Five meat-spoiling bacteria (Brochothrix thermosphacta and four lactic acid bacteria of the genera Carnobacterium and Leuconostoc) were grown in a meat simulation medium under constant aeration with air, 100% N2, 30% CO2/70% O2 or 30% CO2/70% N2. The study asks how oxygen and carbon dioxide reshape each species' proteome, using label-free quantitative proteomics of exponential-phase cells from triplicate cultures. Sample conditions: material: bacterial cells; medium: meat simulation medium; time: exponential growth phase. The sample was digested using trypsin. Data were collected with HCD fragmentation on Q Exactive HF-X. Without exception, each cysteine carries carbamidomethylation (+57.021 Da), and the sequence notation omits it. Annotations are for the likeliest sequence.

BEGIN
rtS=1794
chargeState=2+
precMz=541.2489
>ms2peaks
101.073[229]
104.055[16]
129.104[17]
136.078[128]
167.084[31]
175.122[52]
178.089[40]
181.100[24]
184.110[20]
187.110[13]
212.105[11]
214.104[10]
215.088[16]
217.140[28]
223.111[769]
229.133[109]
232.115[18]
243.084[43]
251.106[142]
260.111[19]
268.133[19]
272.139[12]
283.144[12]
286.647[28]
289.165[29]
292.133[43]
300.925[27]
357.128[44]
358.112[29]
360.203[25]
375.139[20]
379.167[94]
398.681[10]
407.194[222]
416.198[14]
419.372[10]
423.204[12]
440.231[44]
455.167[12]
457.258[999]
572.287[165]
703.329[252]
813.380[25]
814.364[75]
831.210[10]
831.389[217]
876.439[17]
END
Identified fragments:
175.12 y1 +R
289.17 y2 +N
360.20 y3 +A
457.26 y4 +P
229.13 y4(2+)
572.29 y5 +D
286.65 y5(2+)
703.33 y6 +M
831.39 y7 +Q
416.20 y7(2+)
251.11 b2 +SY
379.17 b3 +Q
272.14 y2-NH3
440.23 y4-NH3
813.38 y7-H2O
814.36 y7-NH3
407.19 y7-H2O(2+)
223.11 a2
232.12 internal QM-CO
260.11 internal QM
283.14 internal PAN
292.13 internal YQ
375.14 internal QMD
101.07 imm(Q)
104.06 imm(M)
136.08 imm(Y)
Assignment: SYQMDPANR
Probability correct: 99%
Mods: none
Share of listed intensity explained: 89%
Cleavages seen: 7 of 8
Species: Brochothrix thermosphacta